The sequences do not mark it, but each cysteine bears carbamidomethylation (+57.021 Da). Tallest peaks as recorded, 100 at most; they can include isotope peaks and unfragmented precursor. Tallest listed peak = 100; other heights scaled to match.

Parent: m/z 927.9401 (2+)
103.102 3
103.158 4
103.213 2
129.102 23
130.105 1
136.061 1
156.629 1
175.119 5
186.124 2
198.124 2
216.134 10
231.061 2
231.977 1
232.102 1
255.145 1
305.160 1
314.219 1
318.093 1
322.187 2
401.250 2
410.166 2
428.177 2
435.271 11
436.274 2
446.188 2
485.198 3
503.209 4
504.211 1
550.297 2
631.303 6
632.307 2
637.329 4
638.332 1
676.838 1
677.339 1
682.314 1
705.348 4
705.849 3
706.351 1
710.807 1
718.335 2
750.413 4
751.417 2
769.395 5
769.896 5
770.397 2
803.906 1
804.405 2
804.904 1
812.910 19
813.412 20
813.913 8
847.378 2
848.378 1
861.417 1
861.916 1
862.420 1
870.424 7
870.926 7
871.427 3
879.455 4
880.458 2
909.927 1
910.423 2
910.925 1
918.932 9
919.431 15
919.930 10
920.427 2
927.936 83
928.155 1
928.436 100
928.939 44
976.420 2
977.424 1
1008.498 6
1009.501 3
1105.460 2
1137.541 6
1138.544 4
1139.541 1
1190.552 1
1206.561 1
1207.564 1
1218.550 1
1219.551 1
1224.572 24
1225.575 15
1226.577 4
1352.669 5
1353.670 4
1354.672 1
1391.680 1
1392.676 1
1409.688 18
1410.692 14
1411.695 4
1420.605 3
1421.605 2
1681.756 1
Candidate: DDSKGKSEEELSDLFR [secure]
Monoisotopic mass: 1853.8643 Da
Bonds covered: 15 of 15
From protein: Troponin C, slow skeletal and cardiac muscles (TNNC1, P63316)
Location: 87-102
Measured neutral mass: 1853.866 Da
Fragment matches:
- 928.44: prec++ isotope
- 927.94: prec++
- 928.94: prec++ 2nd isotope
- 1224.57: y(10)
- 813.41: y(14)++ isotope
- 812.91: y(14)++
- 1409.69: y(12)
- 1225.58: y(10) isotope
- 919.43: prec-NH3++
- 1410.69: y(12) isotope
- 435.27: y(3)
- 919.93: prec-NH3++ isotope
- 216.13: internal SK
- 918.93: prec-H2O++
- 813.91: y(14)++ 2nd isotope
- 870.93: y(15)++ isotope
- 870.42: y(15)++
- 1137.54: y(9)
- 1008.50: y(8)
- 631.30: b(6)
- 769.90: y(13)++ isotope
- 769.40: y(13)++
- 1352.67: y(11)
- 175.12: y(1)
- 879.46: y(7)
- 1411.70: y(12) 2nd isotope
- 750.41: y(6)
- 637.33: y(5)
- 503.21: b(5)
- 1226.58: y(10) 2nd isotope
- 1353.67: y(11) isotope
- 705.35: y(12)++
- 1138.54: y(9) isotope
- 485.20: b(5)-H2O
- 705.85: y(12)++ isotope
- 871.43: y(15)++ 2nd isotope
- 1009.50: y(8) isotope
- 1420.61: b(13)
- 428.18: b(4)-H2O
- 198.12: internal SK-H2O
- 436.27: y(3) isotope
- 920.43: prec-NH3++ 2nd isotope
- 231.06: b(2)
- 880.46: y(7) isotope
- 401.25: internal SKGK
- 632.31: b(6) isotope
- 550.30: y(4)
- 1421.61: b(13) isotope
- 446.19: b(4)
- 751.42: y(6) isotope
- 770.40: y(13)++ 2nd isotope
- 804.41: y(14)-NH3++
- 847.38: b(8)
- 976.42: b(9)
- 186.12: internal KG
- 1105.46: b(10)
- 718.34: b(7)
- 322.19: y(2)
- 803.91: y(14)-H2O++
- 1218.55: b(11)
- 318.09: b(3)
- 1206.56: y(10)-H2O
- 638.33: y(5) isotope
- 314.22: internal KGK
- 1354.67: y(11) 2nd isotope
- 1391.68: y(12)-H2O
- 861.42: y(15)-H2O++
- 676.84: y(11)++
- 706.35: y(12)++ 2nd isotope
- 1392.68: y(12)-H2O isotope
- 1207.56: y(10)-H2O isotope
- 861.92: y(15)-H2O++ isotope
- 848.38: b(8) isotope
- 1219.55: b(11) isotope
- 1190.55: a(11)
- 804.90: y(14)-NH3++ isotope
- 862.42: y(15)-H2O++ 2nd isotope
- 504.21: b(5) isotope
- 977.42: b(9) isotope
- 1139.54: y(9) 2nd isotope
- 305.16: y(2)-NH3
- 710.81: b(13)++
- 677.34: y(11)++ isotope

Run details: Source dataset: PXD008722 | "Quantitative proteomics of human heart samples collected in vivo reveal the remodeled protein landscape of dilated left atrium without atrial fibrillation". The sample was obtained from Homo sapiens. Recorded for this sample: material: right atrium biopsy; clinical group: mitral valve regurgitation; fraction: 5. Protease: trypsin. Which instrument and fragmentation? Q Exactive and HCD.